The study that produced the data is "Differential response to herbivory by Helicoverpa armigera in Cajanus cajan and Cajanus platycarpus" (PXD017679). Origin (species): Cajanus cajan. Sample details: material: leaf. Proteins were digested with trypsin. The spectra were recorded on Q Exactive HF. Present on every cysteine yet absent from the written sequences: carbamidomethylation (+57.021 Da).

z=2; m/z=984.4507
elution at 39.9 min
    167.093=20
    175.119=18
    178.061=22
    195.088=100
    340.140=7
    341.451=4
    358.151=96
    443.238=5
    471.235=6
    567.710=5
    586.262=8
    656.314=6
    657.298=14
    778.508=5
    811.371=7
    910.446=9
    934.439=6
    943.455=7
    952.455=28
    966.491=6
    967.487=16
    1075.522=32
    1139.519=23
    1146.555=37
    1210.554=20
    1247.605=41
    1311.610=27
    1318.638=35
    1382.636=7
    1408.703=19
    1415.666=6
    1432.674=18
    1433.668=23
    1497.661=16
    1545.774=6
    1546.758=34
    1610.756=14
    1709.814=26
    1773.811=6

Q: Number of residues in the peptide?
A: 17 amino acid residues.

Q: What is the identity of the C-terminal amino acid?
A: Arginine [R].

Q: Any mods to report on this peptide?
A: Yes. To be listed: deamidation on N5 and oxidation on M14.

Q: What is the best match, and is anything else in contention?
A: GHYLN(deam)ATAGTCEEM(ox)IKR
Confidence: 99%

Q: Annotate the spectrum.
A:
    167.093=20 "a2"
    175.119=18 "y1"
    178.061=22 "n/a"
    195.088=100 "b2"
    340.140=7 "b3-H2O"
    341.451=4 "n/a"
    358.151=96 "b3"
    443.238=5 "a4"
    471.235=6 "b4"
    567.710=5 "n/a"
    586.262=8 "b5"
    656.314=6 "n/a"
    657.298=14 "b6"
    778.508=5 "n/a"
    811.371=7 "b8-H2O"
    910.446=9 "n/a"
    934.439=6 "n/a"
    943.455=7 "n/a"
    952.455=28 "parent-CH4SO++"
    966.491=6 "n/a"
    967.487=16 "n/a"
    1075.522=32 "y9-CH4SO"
    1139.519=23 "y9"
    1146.555=37 "y10-CH4SO"
    1210.554=20 "y10"
    1247.605=41 "y11-CH4SO"
    1311.610=27 "y11"
    1318.638=35 "y12-CH4SO"
    1382.636=7 "y12"
    1408.703=19 "n/a"
    1415.666=6 "n/a"
    1432.674=18 "n/a"
    1433.668=23 "y13-CH4SO"
    1497.661=16 "y13"
    1545.774=6 "n/a"
    1546.758=34 "y14-CH4SO"
    1610.756=14 "y14"
    1709.814=26 "y15-CH4SO"
    1773.811=6 "y15"

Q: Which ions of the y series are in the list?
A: y1, y9, y10, y11, y12, y13, y14 and y15.

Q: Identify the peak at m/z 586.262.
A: m/z 586.262 is assigned as b5, that is, the first 5 residues (GHYLN), charge 1+.

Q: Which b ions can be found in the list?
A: b2, b3, b4, b5 and b6.